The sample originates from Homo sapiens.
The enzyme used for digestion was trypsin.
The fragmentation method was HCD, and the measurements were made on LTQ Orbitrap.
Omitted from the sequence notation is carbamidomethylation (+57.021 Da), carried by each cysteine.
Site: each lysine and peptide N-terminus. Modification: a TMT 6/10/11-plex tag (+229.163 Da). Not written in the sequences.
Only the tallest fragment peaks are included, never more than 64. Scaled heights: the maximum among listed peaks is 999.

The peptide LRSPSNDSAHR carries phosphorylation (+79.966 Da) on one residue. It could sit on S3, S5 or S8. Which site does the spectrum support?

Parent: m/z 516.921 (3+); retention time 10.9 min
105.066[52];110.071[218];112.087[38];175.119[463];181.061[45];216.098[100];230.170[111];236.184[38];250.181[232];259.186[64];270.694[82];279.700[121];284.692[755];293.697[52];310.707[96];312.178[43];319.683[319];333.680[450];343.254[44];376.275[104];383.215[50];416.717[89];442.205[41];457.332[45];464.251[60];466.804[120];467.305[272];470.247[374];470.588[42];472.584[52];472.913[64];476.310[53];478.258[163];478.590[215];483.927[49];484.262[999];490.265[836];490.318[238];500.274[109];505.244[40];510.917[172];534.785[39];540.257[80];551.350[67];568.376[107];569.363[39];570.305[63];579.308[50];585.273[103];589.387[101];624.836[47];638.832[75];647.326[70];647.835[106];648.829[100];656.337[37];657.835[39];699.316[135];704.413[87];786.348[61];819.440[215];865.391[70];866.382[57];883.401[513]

The site of modification is S3; the peptide is LRS[+79.9663]PSNDSAHR. The modification must be on S3, not on S5, to fit b3^2+ at 333.680, y7 at 786.348 and y8 at 883.401. S3 fits b3^2+ at 333.680, y4 at 470.247 and y8 at 883.401; the alternative, S8, fails to.

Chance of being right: 99%
Peak identities: 175.12: y1 | 312.18: y2 | 383.22: y3 | 470.25: y4 | 585.27: y5 | 699.32: y6 | 786.35: y7 | 883.40: y8 | 442.21: y8^2+ | 343.25: b1 | 250.18: b2^2+ | 333.68: b3^2+ | 540.26: b7^2+ | 865.39: y8-H2O | 866.38: y8-NH3 | 568.38: b3-H3PO4 | 284.69: b3-H3PO4^2+ | 416.72: b5-H2O^2+ | 534.79: b8-H3PO4^2+ | 570.31: b9-H3PO4^2+ | 638.83: b10-H3PO4^2+ | 484.26: parent-H3PO4^3+ | 510.92: parent-H2O^3+ | 110.07: imm(H) | 112.09: imm(R-NH3) | 230.17: intact tag